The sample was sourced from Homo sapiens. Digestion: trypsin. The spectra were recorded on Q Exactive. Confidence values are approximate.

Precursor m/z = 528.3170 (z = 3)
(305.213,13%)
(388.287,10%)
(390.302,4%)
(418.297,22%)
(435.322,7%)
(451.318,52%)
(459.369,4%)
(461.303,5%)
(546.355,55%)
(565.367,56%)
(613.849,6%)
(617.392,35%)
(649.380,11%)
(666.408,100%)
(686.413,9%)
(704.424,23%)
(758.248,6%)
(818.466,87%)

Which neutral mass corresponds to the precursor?
Evaluating 3 × (m/z − 1.00728) gives 1581.929 Da.

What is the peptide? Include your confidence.
[+304.2071]-LQASNVTNK[+304.2071], secure

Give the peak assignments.
666.408 [y3], 818.466 [b5], 546.355 [b2], 451.318 [y1], 617.392 [b3], 704.424 [b4], 418.297 [b1], 305.213 [cleaved tag], 649.380 [y3-17], 686.413 [b4-18], 390.302 [a1]

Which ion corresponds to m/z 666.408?
m/z 666.408, ion y3, the last 3 residues (TNK), charge 1+.

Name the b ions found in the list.
b1, b2, b3, b4 and b5.

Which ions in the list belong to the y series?
y1 and y3.

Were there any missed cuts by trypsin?
No site was missed.